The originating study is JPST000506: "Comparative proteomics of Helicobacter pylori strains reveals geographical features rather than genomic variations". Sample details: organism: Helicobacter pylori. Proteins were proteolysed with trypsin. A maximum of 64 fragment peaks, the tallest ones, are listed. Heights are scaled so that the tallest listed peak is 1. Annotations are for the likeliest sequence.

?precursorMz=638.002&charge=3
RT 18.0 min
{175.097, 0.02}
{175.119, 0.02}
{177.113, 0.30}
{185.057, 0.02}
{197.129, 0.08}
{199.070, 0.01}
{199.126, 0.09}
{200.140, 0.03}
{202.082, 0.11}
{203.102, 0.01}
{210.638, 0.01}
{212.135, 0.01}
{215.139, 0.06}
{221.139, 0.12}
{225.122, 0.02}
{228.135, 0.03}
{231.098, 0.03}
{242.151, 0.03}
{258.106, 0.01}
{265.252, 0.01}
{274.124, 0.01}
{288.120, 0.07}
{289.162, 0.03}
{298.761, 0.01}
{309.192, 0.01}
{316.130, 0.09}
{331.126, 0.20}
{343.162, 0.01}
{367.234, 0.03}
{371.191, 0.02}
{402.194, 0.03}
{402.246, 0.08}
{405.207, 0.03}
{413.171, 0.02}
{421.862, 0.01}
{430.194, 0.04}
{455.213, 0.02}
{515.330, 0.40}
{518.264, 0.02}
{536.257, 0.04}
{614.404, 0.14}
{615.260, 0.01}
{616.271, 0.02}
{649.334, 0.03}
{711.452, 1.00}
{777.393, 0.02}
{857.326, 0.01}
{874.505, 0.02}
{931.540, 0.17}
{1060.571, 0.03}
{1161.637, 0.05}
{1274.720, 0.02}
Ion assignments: 405.207 = y4, 203.102 = y4++, 536.257 = y5, 649.334 = y6, 777.393 = y7, 518.264 = y9-H2O++, 225.122 = b2-H2O, 215.139 = a2
Top hit: ELGIAFIDYLQLMSGNK [90%]
Molecular formula: C87H138N20O26S
Calculated mass: 1910.9812 Da
Bonds covered: 4 of 16
Measured neutral mass: 1910.984 Da
Order not shown by the fragments: E1-L10, S14-K17
Likely also present: SNEVWEC[+57.0215]LQEITEGYPVLLNR (4+, m/z 638.06): 175.119 = y1, 202.082 = b2, 289.162 = y2, 331.126 = b3, 402.246 = y3, 430.194 = b4, 515.330 = y4, 614.404 = y5, 616.271 = b5, 711.452 = y6, 874.505 = y7, 931.540 = y8, 1060.571 = y9, 1161.637 = y10, 1274.720 = y11